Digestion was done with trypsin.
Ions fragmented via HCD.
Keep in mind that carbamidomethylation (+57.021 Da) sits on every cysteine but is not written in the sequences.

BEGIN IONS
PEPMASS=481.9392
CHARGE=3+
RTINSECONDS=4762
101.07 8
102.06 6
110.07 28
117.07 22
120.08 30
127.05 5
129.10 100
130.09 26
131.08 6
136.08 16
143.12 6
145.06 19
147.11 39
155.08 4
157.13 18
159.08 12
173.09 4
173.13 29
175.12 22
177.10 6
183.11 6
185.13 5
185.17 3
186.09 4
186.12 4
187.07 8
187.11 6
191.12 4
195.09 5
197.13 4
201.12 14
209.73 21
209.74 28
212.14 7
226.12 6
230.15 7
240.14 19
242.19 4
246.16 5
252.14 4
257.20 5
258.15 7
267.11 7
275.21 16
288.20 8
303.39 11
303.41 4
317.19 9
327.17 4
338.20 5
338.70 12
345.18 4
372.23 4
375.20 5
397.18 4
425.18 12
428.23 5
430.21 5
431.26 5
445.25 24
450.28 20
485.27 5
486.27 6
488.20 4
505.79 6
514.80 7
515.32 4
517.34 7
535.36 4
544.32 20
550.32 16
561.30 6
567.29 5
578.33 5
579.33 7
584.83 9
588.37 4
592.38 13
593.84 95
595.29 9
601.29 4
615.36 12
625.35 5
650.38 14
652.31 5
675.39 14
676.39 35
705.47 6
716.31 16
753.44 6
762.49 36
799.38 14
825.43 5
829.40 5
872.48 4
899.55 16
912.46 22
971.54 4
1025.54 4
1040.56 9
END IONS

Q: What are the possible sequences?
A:
1) GSISAEHGIGFLKK [0.99]

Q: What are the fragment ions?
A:
y1	147.11
y2	275.21
y4	535.36
y5	592.38
y6	705.47
y7	762.49
y8	899.55
y8^2+	450.28
y9^2+	514.80
y10^2+	550.32
y11^2+	593.84
y12^2+	650.38
b2	145.06
b3	258.15
b4	345.18
y1-H2O	129.10
y1-NH3	130.09
y2-H2O	257.20
y9-H2O^2+	505.79
y11-H2O^2+	584.83
b2-H2O	127.05
b3-H2O	240.14
b4-H2O	327.17
a2	117.07
a3	230.15
GIGF internal	375.20
SAEH internal	425.18
immonium E	102.06
immonium H	110.07
immonium F	120.08